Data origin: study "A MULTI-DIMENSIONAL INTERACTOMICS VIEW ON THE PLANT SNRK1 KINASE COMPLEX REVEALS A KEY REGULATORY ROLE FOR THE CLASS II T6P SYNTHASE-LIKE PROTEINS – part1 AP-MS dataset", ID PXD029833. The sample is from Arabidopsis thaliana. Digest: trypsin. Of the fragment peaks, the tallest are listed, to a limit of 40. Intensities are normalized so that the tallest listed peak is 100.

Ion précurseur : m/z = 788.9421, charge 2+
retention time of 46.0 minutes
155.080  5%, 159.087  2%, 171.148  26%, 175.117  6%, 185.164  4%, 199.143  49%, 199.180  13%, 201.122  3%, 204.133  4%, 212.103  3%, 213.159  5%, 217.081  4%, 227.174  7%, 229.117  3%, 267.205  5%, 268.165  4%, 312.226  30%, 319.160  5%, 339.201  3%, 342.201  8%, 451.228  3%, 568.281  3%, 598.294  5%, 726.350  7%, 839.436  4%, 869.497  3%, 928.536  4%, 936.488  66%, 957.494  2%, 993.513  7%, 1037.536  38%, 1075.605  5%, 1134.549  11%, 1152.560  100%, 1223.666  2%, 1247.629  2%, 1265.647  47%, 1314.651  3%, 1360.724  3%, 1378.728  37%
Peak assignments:
  175.117 y1 +R
  451.228 y3 +FE
  598.294 y4 +F
  726.350 y5 +Q
  839.436 y6 +L
  936.488 y7 +P
  1037.536 y8 +T
  1152.560 y9 +D
  1265.647 y10 +I
  1378.728 y11 +L
  199.143 b2 +VV
  312.226 b3 +L
  1134.549 y9-H2O
  1247.629 y10-H2O
  1360.724 y11-H2O
  171.148 a2
  185.164 int VL-CO
  199.180 int LI-CO
  201.122 int ID-CO
  213.159 int VL
  217.081 int DT
  227.174 int LI
  229.117 int ID
  339.201 int PLQ
  342.201 int LID
Peptide call: VVLIDTPLQFFER (99%)
PTMs: none
Molecular formula: C75H117N17O20
Backbone bonds with an ion: 10 of 12
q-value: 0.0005
Protein's organism: Arabidopsis thaliana
Termini: one end was not made by the enzyme